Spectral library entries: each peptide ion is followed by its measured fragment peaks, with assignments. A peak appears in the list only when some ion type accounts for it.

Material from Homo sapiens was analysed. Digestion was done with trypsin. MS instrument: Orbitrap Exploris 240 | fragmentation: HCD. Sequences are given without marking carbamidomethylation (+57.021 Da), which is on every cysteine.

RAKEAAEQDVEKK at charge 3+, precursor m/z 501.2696
129.102	100 [y1-H2O]
618.346	31 [y5]
147.113	31 [y1]
102.056	23 [immonium E]
130.086	20 [y1-NH3]
503.311	20 [y4]
278.665	20 [b5^2+]
275.207	18 [y2]
356.242	15 [b3]
Estimated confidence: 99%

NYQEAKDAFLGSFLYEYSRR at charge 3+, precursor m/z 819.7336
250.118	100 [a2]
805.413	76 [y13^2+ 13C]
862.424	69 [y14^2+]
804.910	66 [y13^2+]
961.992	66 [y16^2+]
136.075	58 [immonium Y]
1026.513	57 [y17^2+]
1091.043	48 [y18^2+ 13C]
926.474	43 [y15^2+]
175.119	38 [y1]
120.081	31 [immonium F]
1090.539	27 [y18^2+]
101.071	25 [immonium Q]
278.113	25 [b2]
406.171	25 [b3]
1082.031	23 [y18-NH3^2+]
814.056	23 [precursor-NH3^3+]
1018.005	18 [y17-NH3^2+]
781.718	16 [y19^3+]
258.109	16 [internal QE]
1017.516	15 [y17-H2O^2+]
769.393	15 [y12^2+]
695.858	14 [y11^2+]
639.318	11 [y10^2+]
292.130	11 [internal YQ]
856.392	11 [y6-NH3]
Estimated confidence: 99%

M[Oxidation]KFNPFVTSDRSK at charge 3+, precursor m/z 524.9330
693.352	100 [y6]
537.248	76 [b4]
129.102	71 [y1-H2O]
792.422	69 [y7]
120.081	45 [immonium F]
592.305	33 [y5]
317.654	20 [b5^2+]
781.364	20 [b6]
147.113	14 [y1]
201.123	13 [internal VT]
390.244	13 [y3]
634.297	10 [b5]
173.128	10 [internal VT-CO]
675.340	9 [y6-H2O]
Estimated confidence: 99%